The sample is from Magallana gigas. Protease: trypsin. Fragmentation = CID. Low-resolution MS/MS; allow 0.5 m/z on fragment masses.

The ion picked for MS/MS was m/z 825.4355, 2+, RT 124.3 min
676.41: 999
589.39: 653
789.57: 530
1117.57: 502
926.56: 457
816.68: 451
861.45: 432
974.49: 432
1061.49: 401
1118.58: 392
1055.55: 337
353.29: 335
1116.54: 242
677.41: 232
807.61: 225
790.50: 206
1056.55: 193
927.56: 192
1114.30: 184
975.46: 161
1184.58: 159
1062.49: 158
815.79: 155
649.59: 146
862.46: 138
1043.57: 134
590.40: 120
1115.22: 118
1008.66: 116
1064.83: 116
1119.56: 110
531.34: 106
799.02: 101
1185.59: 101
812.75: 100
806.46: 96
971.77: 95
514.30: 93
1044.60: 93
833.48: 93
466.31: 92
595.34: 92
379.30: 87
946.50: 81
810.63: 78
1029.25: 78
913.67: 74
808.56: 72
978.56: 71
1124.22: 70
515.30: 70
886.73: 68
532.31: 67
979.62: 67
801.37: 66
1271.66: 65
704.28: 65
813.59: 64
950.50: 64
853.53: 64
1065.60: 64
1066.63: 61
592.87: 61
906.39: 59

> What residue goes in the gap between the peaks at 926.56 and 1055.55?
Spacing 128.99 -> glutamate (E), residue mass 129.04.

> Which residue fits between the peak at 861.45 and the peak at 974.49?
The spacing of 113.04 matches leucine or isoleucine (L/I), whose residue mass is 113.08.

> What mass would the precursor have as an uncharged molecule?
The expression (m/z − 1.00728) × 2 evaluates to 1648.856 Da.

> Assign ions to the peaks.
353.29 [b3], 379.30 [y3], 466.31 [b4], 531.34 [b9++], 589.39 [y5], 590.40 [y5 M+1], 592.87 [y10++], 595.34 [b5], 649.59 [y11++], 676.41 [y6], 677.41 [y6 M+1], 789.57 [y7], 790.50 [y7 M+1], 816.68 [parent-H2O++], 833.48 [a7], 861.45 [b7], 862.46 [b7 M+1], 926.56 [y8], 927.56 [y8 M+1], 946.50 [a8], 974.49 [b8], 975.46 [b8 M+1], 1043.57 [b9-H2O], 1044.60 [b9-H2O M+1], 1055.55 [y9], 1056.55 [y9 M+1], 1061.49 [b9], 1062.49 [b9 M+1], 1184.58 [y10], 1185.59 [y10 M+1], 1271.66 [b11]

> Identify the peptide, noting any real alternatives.
[Gln->pyro-Glu]-QLQLEEHLSPIGFR - confident

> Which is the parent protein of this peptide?
Phosphoinositide phospholipase C (A0A8W8NCW9), residues 282 to 295 (other genes whose proteins hold it: 5).